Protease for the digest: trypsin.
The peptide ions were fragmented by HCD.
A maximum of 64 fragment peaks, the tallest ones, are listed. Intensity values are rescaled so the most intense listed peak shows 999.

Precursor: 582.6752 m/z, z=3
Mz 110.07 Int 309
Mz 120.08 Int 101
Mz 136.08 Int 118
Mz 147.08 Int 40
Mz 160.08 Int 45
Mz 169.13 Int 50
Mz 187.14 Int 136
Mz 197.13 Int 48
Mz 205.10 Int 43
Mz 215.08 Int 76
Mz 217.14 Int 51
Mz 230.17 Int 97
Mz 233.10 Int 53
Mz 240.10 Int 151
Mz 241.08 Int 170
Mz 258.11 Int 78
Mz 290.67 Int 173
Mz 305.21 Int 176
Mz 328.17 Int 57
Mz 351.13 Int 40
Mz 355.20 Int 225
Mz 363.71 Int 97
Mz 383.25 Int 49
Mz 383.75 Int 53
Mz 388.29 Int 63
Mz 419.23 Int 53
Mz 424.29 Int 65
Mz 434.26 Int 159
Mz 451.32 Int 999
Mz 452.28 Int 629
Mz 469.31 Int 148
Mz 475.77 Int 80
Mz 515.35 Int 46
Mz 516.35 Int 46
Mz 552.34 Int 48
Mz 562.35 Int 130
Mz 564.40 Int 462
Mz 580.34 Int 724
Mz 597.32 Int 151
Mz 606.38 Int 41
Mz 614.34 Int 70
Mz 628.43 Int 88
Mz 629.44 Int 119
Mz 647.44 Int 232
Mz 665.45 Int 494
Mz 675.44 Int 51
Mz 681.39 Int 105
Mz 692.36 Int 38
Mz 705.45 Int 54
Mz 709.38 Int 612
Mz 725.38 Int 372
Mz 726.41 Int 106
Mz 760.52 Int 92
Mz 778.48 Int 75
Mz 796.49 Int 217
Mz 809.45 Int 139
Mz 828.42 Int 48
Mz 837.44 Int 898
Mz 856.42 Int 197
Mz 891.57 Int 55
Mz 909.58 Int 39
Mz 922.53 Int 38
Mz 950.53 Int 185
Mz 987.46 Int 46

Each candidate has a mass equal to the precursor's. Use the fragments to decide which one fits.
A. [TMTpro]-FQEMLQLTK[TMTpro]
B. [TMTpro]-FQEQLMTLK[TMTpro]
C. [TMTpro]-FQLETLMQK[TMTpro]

It's B: [TMTpro]-FQEQLMTLK[TMTpro]. b and y ion matches: 5 for A, 10 for B and 3 for C.

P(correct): 0.99
Labelled peaks: 451.32 is y1; 564.40 is y2; 665.45 is y3; 796.49 is y4; 909.58 is y5; 452.28 is b1; 580.34 is b2; 709.38 is b3; 837.44 is b4; 950.53 is b5; 647.44 is y3-H2O; 778.48 is y4-H2O; 891.57 is y5-H2O; 692.36 is b3-NH3; 424.29 is a1; 552.34 is a2; 681.39 is a3; 809.45 is a4; 922.53 is a5; 205.10 is internal MT-CO; 215.08 is internal MT-H2O; 233.10 is internal MT; 240.10 is internal QE-H2O; 258.11 is internal QE; 120.08 is immonium F; 305.21 is cleaved tag